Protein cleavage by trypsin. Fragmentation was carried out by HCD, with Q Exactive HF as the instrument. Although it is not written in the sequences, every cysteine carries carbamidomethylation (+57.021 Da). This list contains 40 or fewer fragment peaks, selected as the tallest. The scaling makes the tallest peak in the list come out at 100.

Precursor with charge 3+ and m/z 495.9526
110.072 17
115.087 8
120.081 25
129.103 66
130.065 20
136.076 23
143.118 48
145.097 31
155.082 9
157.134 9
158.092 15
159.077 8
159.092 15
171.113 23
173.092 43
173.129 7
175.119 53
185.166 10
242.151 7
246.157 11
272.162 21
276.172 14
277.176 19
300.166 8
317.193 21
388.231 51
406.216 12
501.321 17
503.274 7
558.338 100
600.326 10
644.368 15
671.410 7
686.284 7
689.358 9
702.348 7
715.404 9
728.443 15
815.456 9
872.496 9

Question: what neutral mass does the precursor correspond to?
Computed: 1484.836 Da. Method: (m/z − 1.00728) × 3.

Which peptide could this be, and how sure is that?
TAVITGAGSGIGLAAAR
Probability: 0.99

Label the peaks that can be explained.
internal AV-CO = 143.118, a2 = 145.097, b2-H2O = 155.082, y1-NH3 = 158.092, internal TG = 159.077, internal AV = 171.113, b2 = 173.092, y1 = 175.119, internal GLA = 242.151, y2 = 246.157, b3 = 272.162, y3-NH3 = 300.166, y3 = 317.193, y4 = 388.231, y5 = 501.321, y6 = 558.338, y8 = 728.443, y10 = 872.496

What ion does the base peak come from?
The annotation at m/z 558.338 is y6, which stands for the last 6 residues (GLAAAR), charge 1+.